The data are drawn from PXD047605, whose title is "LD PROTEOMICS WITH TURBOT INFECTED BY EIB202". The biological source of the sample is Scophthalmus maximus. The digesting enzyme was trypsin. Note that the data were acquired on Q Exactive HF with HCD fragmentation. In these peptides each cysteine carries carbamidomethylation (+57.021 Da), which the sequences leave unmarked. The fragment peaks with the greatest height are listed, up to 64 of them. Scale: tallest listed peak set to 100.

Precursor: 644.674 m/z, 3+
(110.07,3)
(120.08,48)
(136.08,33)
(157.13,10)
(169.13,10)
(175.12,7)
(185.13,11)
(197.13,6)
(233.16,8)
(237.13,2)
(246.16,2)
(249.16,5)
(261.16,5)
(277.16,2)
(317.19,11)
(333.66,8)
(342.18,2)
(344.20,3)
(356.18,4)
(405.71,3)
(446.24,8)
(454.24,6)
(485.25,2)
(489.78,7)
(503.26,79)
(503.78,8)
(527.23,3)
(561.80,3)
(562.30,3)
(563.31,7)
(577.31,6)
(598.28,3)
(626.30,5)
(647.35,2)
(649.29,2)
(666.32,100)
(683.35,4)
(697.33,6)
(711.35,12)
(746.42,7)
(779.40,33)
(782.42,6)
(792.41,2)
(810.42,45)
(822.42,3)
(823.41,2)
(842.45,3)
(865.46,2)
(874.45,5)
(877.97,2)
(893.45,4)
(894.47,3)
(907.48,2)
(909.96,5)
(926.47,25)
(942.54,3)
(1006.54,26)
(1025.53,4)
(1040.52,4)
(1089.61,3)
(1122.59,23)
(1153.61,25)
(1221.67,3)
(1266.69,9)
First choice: LAEM[Oxidation]LHVPVFLYGEAAR
Reliability: almost certain, 99%
Modified residues: oxidation on M4
Molecular formula: C89H138N22O24S
Backbone bonds with an ion: 13 of 16
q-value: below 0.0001
Neutral mass: 1931.000 Da
Order not shown by the fragments: E3-H6
Matched peaks: 175.12 -> y1; 246.16 -> y2; 317.19 -> y3; 446.24 -> y4; 503.26 -> y5; 666.32 -> y6; 333.66 -> y6++; 779.40 -> y7; 926.47 -> y8; 1122.59 -> y10; 561.80 -> y10++; 1221.67 -> y11; 874.45 -> y15++; 909.96 -> y16++; 185.13 -> b2; 711.35 -> b6; 356.18 -> b6++; 810.42 -> b7; 405.71 -> b7++; 907.48 -> b8; 454.24 -> b8++; 1006.54 -> b9; 503.78 -> b9++; 1153.61 -> b10; 577.31 -> b10++; 1266.69 -> b11; 485.25 -> y5-H2O; 649.29 -> y6-NH3; 647.35 -> b6-CH4SO; 746.42 -> b7-CH4SO; 792.41 -> b7-H2O; 942.54 -> b9-CH4SO; 1089.61 -> b10-CH4SO; 157.13 -> a2; 683.35 -> a6; 782.42 -> a7; 169.13 -> int VP-CO; 197.13 -> int VP; 233.16 -> int FL-CO; 237.13 -> int HV; 249.16 -> int LY-CO; 261.16 -> int FL; 277.16 -> int LY; 344.20 -> int PVF; 527.23 -> int EM[Oxidation]LH; 110.07 -> imm. H; 120.08 -> imm. F; 136.08 -> imm. Y; 562.30 -> y10++ isotope